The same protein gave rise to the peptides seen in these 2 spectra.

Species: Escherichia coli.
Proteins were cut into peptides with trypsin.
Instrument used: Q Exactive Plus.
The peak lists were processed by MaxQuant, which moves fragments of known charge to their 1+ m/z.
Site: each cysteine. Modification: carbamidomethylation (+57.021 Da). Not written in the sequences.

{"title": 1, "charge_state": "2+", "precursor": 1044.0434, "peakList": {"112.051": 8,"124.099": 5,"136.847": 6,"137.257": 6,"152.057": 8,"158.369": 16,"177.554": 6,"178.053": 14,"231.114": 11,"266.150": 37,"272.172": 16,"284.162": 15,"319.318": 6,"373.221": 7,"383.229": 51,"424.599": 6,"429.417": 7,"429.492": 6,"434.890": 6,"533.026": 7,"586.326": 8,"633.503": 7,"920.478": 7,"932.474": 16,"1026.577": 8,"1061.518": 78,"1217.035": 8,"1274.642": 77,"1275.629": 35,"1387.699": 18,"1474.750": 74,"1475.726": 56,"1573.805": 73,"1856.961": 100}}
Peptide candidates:
1. VMPSVVSINVEGSTTVNTPR (very high)
Marked peaks: {"y2": 272.172, "y3": 373.221, "y5": 586.326, "y9": 932.474, "y10": 1061.518, "y12": 1274.642, "y13": 1387.699, "y14": 1474.750, "y15": 1573.805, "y18": 1856.961, "b2": 231.114, "b10": 1026.577, "y18-NH3++": 920.478, "int PSV-H2O": 266.150, "int PSV": 284.162, "int PSVV": 383.229}

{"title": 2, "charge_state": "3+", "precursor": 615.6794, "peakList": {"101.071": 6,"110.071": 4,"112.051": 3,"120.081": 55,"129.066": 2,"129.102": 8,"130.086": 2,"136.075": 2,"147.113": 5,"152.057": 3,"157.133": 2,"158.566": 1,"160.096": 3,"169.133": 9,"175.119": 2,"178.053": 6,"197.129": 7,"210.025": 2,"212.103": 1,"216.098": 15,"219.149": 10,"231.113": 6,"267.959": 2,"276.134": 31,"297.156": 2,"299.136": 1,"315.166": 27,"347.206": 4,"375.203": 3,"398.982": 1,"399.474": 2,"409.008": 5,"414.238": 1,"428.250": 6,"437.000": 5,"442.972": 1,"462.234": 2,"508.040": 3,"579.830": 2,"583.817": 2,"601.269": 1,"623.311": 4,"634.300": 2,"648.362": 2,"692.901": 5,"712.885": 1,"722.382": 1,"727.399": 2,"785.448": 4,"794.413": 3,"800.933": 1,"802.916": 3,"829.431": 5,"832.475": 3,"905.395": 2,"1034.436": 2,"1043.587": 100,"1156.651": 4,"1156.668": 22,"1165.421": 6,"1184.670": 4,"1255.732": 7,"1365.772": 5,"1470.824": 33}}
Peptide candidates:
1. GAFVSQVLPNSSAAKAGIK (very high)
Marked peaks: {"y1": 147.113, "y9": 832.475, "y11": 1043.587, "y12": 1156.668, "y13": 1255.732, "y15": 1470.824, "y16++": 785.448, "b2": 129.066, "b3": 276.134, "b4": 375.203, "b5": 462.234, "y1-H2O": 129.102, "y1-NH3": 130.086, "y14-H2O": 1365.772, "y15-NH3++": 727.399, "a2": 101.071, "a4": 347.206, "int PN": 212.103, "int SQ": 216.098, "int VSQ-H2O": 297.156, "int PNS": 299.136, "int VSQ": 315.166, "int SQVL": 428.250, "F immonium": 120.081}

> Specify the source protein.
Periplasmic serine endoprotease DegP (degP, P0C0V1).

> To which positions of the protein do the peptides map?
VMPSVVSINVEGSTTVNTPR (48-67), GAFVSQVLPNSSAAKAGIK (313-331).

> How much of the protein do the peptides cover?
Sequence coverage: 39/474 residues, 8%.